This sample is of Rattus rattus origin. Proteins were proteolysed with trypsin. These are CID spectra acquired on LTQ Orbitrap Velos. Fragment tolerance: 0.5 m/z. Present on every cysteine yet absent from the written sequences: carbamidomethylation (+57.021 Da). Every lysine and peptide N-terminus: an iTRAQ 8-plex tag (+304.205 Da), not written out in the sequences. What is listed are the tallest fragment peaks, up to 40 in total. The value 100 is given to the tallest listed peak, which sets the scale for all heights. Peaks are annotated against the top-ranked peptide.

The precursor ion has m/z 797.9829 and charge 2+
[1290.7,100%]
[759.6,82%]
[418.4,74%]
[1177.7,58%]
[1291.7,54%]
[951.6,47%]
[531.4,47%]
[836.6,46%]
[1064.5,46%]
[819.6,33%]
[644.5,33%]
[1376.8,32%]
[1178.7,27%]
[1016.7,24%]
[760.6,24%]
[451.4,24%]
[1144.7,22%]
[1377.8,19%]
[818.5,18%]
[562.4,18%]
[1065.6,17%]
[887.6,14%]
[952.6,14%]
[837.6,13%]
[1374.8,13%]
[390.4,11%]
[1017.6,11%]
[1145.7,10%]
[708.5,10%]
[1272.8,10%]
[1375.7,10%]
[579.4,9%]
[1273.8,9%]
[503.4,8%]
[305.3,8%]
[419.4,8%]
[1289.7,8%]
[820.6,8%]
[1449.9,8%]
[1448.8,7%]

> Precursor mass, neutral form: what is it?
1593.951 Da, from (m/z − 1.00728) × 2.

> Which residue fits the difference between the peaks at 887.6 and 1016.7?
The spacing comes out at 129.1. That corresponds to glutamate (E), residue mass 129.0.

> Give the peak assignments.
451.4: y(1) +K; 579.4: y(2) +Q; 708.5: y(3) +E; 836.6: y(4) +Q; 951.6: y(5) +D; 1064.5: y(6) +L; 1177.7: y(7) +L; 418.4: b(1) +L; 531.4: b(2) +L; 644.5: b(3) +L; 759.6: b(4) +D; 887.6: b(5) +Q; 1016.7: b(6) +E; 1144.7: b(7) +Q; 562.4: y(2)-NH3; 818.5: y(4)-H2O; 819.6: y(4)-NH3; 390.4: a(1); 503.4: a(2); 419.4: b(1)+i; 760.6: b(4)+i; 820.6: y(4)-NH3+i; 837.6: y(4)+i; 952.6: y(5)+i; 1017.6: b(6)+i; 1065.6: y(6)+i; 1145.7: b(7)+i; 1178.7: y(7)+i

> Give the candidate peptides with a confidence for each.
LLLDQEQK (0.99)

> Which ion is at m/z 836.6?
The ion observed at m/z 836.6 is y(4). It represents the last 4 residues (QEQK), charge 1+.